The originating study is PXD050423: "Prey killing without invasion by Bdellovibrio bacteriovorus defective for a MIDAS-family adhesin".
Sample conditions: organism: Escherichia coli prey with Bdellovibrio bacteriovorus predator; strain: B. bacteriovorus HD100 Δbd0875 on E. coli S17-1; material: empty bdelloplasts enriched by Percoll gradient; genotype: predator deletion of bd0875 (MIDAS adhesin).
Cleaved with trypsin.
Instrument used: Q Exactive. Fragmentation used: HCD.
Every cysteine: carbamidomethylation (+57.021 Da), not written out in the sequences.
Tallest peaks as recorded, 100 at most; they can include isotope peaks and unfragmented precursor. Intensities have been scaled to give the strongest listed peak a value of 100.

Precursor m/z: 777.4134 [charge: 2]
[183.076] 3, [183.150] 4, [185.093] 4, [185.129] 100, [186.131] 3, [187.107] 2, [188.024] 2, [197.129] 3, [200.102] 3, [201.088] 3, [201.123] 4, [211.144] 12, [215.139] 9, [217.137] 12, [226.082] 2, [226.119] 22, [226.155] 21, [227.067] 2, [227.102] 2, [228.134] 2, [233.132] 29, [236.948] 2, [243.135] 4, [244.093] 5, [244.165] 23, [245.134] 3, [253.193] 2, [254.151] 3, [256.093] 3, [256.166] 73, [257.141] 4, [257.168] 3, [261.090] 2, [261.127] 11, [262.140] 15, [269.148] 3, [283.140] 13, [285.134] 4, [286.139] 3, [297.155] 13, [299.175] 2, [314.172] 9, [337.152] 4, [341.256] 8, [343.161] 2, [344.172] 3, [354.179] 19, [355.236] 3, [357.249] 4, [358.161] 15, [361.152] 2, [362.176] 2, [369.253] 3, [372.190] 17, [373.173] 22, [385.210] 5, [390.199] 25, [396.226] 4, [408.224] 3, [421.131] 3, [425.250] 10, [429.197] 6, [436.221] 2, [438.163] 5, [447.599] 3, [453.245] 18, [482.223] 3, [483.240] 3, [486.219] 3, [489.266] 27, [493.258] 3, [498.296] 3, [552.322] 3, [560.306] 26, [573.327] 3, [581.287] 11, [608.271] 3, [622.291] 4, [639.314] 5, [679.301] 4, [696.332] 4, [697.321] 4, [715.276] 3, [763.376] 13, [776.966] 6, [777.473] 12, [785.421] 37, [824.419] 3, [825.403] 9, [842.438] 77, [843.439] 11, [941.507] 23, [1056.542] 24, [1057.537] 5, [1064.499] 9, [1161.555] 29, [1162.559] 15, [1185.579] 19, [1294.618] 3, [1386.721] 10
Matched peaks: 262.140 is y2 | 390.199 is y3 | 489.266 is y4 | 560.306 is y5 | 785.421 is y7 | 842.438 is y8 | 941.507 is y9 | 1056.542 is y10 | 1185.579 is y11 | 185.129 is b2 | 256.166 is b3 | 369.253 is b4 | 498.296 is b5 | 372.190 is y3-H2O | 373.173 is y3-NH3 | 341.256 is a4 | 200.102 is int QA | 215.139 is int LE-CO | 226.119 is int PQ | 228.134 is int VQ | 243.135 is int LE | 244.093 is int QD | 254.151 is int VGP | 283.140 is int GPQ | 297.155 is int PQA | 314.172 is int ALE | 343.161 is int VQD | 354.179 is int GPQA | 358.161 is int LED | 396.226 is int PQAV | 429.197 is int ALED | 639.314 is int PQAVQD | 186.131 is b2 iso1 | 257.168 is b3 iso1 | 843.439 is y8 iso1 | 1057.537 is y10 iso1
Plausible peptides:
* ALALEDVGPQAVQDK (confident)
PTMs: none; Monoisotopic mass: 1552.8097 Da; Explained intensity: 62%; Bond coverage: 11 of 14; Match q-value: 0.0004; Cleavage: one end was not made by the enzyme; Residues the ladder does not order: A1-L2, P9-Q10, D14-K15